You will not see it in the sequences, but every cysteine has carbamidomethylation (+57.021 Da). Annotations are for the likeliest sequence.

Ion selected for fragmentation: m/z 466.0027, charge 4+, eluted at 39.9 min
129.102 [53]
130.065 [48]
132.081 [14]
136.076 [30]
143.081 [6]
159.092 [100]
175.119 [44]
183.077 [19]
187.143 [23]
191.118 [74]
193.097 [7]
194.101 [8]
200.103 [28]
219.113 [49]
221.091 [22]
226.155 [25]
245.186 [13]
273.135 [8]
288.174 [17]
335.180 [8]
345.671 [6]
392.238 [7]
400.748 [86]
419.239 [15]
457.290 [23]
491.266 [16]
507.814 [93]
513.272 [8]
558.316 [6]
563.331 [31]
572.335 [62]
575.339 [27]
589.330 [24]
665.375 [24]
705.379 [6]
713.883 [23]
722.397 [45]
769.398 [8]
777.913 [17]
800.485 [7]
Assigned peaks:
y_1+: 175.119
y_4+: 575.339
y_4++: 288.174
y_6+: 800.485
y_6++: 400.748
y_7++: 457.290
y_8++: 507.814
y_9++: 572.335
y_10++: 665.375
y_11++: 722.397
b_2+: 219.113
y_4-NH3+: 558.316
y_6-NH3++: 392.238
y_9-H2O++: 563.331
y_11-NH3++: 713.883
y_12-NH3++: 777.913
a_2+: 191.118
int(AA): 143.081
int(AQ): 200.103
int(PK): 226.155
Imm-W: 159.092
Best match: FAAQNWETLPKPFRR - firm, 99%
Modifications: none
Formula: C87H129N25O21
Precursor error: +1.2 ppm
Intensity explained: 70%
From protein: Histidine--tRNA ligase (hisS, Q9A2P3)
Location: 101-115
Neutral mass: 1859.982 Da
Stretches of unproven order: F1-A2, A3-Q4, P10-K11, P12-R14

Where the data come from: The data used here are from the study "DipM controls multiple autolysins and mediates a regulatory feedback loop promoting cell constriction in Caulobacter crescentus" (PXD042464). The sample was prepared from Caulobacter vibrioides. Sample conditions: strain: NA1000 derivative; material: cells; extract: anti-FLAG co-immunoprecipitation after formaldehyde crosslinking. The digest was prepared with trypsin. Instrument: Q Exactive Plus; fragmentation: HCD.